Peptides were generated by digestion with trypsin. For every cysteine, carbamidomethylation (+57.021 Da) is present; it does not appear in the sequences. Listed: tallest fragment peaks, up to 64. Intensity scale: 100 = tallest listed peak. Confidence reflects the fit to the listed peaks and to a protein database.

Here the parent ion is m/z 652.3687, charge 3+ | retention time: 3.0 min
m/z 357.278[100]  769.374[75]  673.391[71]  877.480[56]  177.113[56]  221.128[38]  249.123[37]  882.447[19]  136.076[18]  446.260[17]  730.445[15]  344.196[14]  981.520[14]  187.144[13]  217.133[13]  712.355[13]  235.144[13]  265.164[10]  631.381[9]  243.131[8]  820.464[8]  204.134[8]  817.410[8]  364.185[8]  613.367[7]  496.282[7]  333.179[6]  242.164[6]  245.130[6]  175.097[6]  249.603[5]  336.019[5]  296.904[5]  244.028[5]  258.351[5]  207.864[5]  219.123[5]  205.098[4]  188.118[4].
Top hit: TFIVGLVPFVIGSETTFK [probable, 90%]
Modifications: none
Monoisotopic mass: 1954.0816 Da
Backbone bonds with an ion: 8 of 17
Observed mass: 1954.084 Da
Residues the ladder does not order: T1-F2, I3-L6, P8-F9, S13-E14, T15-K18
Fragment ions: {"y7": 769.374, "a2": 221.128, "b2": 249.123, "y8": 882.447, "b7": 730.445, "b3-18": 344.196, "y9": 981.520, "y6": 712.355, "b6": 631.381, "b6-18": 613.367, "y4": 496.282}
Apparently also in the isolation window: YVTLQETLEGFGGILEGK, charge 3, m/z 652.01; its peaks: y2 204.134, y3 333.179, b3 364.185, y4 446.260, y7 673.391, y9 877.480